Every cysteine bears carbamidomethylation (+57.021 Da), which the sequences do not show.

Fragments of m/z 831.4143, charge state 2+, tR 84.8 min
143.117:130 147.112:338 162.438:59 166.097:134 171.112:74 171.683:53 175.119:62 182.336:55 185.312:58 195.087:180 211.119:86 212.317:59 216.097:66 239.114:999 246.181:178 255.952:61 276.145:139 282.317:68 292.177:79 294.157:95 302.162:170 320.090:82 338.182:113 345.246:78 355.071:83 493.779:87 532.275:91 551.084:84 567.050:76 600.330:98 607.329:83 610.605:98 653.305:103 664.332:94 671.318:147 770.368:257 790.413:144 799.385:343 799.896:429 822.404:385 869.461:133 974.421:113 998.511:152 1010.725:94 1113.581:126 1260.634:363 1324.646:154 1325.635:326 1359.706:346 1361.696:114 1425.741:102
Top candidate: HTVFGEVVEGM[Oxidation]DVVK
Estimated probability: 0.99
PTMs: oxidation on M11
Molecular formula: C73H116N18O24S
Theoretical neutral mass: 1660.8131 Da
Precursor mass error: +0.6 ppm
Bonds covered: 9 of 14
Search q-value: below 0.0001
From protein: Peptidyl-prolyl cis-trans isomerase (B9G79_17425, A0A1Z3NCP2)
Residues: 171-185
Taxon: Bdellovibrio bacteriovorus
Precursor neutral mass: 1660.814 Da
Interpreted peaks: 147.112 y1, 246.181 y2, 345.246 y3, 664.332 y6, 1324.646 y12, 239.114 b2, 338.182 b3, 671.318 b6, 770.368 b7, 869.461 b8, 600.330 y6-64, 1113.581 y11-64, 1359.706 y13-64, 653.305 b6-18, 211.119 a2, 822.404 prec-18^2+, 320.090 internal-GM[Oxidation]D

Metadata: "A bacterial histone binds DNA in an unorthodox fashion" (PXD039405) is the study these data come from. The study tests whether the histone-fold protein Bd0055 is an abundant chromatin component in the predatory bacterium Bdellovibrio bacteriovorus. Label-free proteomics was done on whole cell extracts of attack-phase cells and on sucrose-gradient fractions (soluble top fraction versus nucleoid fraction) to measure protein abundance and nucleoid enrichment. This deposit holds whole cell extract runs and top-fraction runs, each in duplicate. Sample details: organism: Bdellovibrio bacteriovorus; material: cells; extract: whole cell extract; method: Q Exactive, HCD, 120 min gradient. Cleavage enzyme: trypsin. Fragmented by HCD.